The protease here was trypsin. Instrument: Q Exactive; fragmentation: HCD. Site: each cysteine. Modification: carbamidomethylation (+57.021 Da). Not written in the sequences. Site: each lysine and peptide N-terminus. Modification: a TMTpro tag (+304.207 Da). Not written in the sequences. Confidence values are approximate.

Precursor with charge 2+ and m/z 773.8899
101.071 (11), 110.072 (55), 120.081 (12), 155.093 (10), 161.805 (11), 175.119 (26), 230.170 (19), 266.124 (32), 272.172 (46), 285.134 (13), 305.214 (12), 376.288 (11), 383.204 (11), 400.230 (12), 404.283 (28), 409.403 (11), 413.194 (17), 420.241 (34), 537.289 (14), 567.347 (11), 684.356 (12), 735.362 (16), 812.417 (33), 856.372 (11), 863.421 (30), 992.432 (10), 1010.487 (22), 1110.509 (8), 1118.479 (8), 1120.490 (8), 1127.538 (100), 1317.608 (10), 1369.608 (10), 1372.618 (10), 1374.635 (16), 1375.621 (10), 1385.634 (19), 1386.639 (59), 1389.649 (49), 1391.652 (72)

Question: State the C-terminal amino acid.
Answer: R, arginine.

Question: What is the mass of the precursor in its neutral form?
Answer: A neutral mass of 1545.765 Da follows from (m/z − 1.00728) × 2.

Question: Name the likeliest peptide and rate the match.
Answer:
  DWEQFHQPR (almost certain, 99%)

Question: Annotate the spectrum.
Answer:
ion	m/z
y1 +R	175.119
y2 +P	272.172
y3 +Q	400.230
y4 +H	537.289
y5 +F	684.356
y6 +Q	812.417
y8 +WE	1127.538
b1 +D	420.241
b3 +WE	735.362
b4 +Q	863.421
b5 +F	1010.487
y3-NH3	383.204
y8-NH3	1110.509
internal-HQ	266.124
internal-FH	285.134
internal-QFH	413.194
imm(Q)	101.071
imm(H)	110.072
imm(F)	120.081
whole tag	305.214